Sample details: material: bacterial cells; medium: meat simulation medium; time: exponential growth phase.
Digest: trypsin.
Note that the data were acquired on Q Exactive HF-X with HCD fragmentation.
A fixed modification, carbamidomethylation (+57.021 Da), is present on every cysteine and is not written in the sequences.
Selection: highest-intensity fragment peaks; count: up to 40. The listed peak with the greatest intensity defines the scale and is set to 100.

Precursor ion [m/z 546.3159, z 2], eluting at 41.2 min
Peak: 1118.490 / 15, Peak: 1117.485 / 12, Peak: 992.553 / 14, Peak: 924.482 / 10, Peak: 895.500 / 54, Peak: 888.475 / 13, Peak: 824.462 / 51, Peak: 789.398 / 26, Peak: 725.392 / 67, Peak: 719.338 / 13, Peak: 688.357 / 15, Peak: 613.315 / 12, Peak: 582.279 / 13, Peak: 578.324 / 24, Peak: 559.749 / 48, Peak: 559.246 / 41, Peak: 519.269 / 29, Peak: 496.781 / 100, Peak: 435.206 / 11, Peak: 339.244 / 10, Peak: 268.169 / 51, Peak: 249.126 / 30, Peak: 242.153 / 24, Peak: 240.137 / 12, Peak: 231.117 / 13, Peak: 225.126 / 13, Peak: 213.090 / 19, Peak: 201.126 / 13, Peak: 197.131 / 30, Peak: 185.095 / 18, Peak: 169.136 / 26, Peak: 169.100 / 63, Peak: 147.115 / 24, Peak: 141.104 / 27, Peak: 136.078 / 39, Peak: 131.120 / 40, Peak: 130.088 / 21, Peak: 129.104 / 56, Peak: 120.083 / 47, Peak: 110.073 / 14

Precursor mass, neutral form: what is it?
In daltons, 1090.617, from (m/z − 1.00728) × 2.

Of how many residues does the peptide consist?
11 residues.

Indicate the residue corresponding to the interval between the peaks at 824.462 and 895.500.
The match is alanine (A): gap 71.038, residue mass 71.037.

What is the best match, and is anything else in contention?
VPAVFTASATK [high, 99%]

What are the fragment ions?
ion	m/z
imm F	120.083
y1-H2O	129.104
y1-NH3	130.088
PA-CO internal	141.104
y1	147.115
PA internal	169.100
a2	169.136
b2	197.131
FT-H2O internal	231.117
FT internal	249.126
b3	268.169
y10 2+	496.781
y6	578.324
y7	725.392
y8	824.462
y9	895.500
y10	992.553